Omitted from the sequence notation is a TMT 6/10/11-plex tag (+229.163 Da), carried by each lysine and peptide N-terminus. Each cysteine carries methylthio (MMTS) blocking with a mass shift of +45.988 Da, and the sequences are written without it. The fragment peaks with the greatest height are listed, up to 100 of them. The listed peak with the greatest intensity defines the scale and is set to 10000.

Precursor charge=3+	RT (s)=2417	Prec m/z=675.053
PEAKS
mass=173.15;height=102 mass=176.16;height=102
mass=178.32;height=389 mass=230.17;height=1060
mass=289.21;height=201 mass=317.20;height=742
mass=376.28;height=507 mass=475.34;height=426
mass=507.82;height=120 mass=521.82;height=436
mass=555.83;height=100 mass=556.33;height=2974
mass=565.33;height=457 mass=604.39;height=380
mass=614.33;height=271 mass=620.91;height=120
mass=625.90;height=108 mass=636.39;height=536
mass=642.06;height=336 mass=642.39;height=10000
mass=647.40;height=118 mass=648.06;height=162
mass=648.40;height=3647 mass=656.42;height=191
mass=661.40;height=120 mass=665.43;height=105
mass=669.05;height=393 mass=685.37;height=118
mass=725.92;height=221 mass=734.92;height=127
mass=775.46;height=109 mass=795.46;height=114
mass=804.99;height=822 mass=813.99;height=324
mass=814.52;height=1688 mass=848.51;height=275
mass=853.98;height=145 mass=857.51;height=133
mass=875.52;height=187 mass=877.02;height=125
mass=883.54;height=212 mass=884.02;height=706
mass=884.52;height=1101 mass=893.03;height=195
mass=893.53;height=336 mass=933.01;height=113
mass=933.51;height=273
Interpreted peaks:
376.28 → y1
475.34 → y2
604.39 → y3
814.52 → y5
853.98 → y11^2
317.20 → b1
614.33 → b4
685.37 → b5
521.82 → b6^2
883.54 → y6-H3PO4
620.91 → y7-H3PO4^2
656.42 → y8-H3PO4^2
804.99 → y11-H3PO4^2
556.33 → b7-H3PO4^2
661.40 → b9-H3PO4^2
725.92 → b10-H3PO4^2
775.46 → b11-H3PO4^2
289.21 → a1
642.39 → parent-H3PO4^3
669.05 → parent-H2O^3
230.17 → cleaved tag
Peptide call: SPAEAKS(+79.97)PIEVK
Estimated confidence: 99%
Lower-ranked matches: none
Mods: phosphorylation on S7
Calculated mass: 2022.1371 Da
Backbone bonds with an ion: 8 of 11
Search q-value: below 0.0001
Measured neutral mass: 2022.137 Da
Stretches of unproven order: P2-E4, P8-I9

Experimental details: Sampled organism(s): Mus musculus. Conditions of this sample: strain: C57BL/6J; material: quadriceps muscle; extract: TiO2 phosphopeptide enrichment (acetyl-lysine flow-through); sex: female; mixed groups: young, aged, aged + Corylin, pooled reference. Digested with trypsin. MS/MS acquired on Orbitrap Fusion Lumos.